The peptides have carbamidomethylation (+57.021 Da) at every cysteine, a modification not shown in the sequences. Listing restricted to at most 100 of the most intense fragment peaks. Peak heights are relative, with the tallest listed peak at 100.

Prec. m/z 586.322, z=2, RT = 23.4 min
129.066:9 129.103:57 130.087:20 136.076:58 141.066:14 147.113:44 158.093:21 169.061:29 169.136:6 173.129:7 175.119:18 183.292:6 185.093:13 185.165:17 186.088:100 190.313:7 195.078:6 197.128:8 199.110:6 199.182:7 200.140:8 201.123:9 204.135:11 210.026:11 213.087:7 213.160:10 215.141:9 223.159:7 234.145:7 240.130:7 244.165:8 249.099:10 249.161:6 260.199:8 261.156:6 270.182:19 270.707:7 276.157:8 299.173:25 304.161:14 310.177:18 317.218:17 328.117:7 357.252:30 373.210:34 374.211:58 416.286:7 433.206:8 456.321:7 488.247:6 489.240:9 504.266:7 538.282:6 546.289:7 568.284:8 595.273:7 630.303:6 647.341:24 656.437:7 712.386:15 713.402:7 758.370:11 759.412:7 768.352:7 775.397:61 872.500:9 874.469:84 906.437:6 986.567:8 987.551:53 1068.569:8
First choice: NANDTTVVPLK [99%]
PTMs: none; Elemental formula: C50H86N14O18; Calculated mass: 1170.6245 Da; Matched intensity: 28%; Cleavages seen: 7 of 10; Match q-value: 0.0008; Measured neutral mass: 1170.629 Da
Peak identities:
147.113: y1
260.199: y2
357.252: y3
456.321: y4
656.437: y6
872.500: y8
986.567: y9
186.088: b2
129.103: y1-H2O
130.087: y1-NH3
169.061: b2-NH3
158.093: a2

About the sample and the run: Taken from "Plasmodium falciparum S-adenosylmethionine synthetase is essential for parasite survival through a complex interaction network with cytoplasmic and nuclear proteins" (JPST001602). Sample details: organism: Plasmodium falciparum; strain: NF54; extract: streptavidin pull-down of biotinylated proteins; method: nanoLC-MS/MS Orbitrap Exploris 480 DDA positive mode. enzyme=trypsin. Ion dissociation was performed by HCD.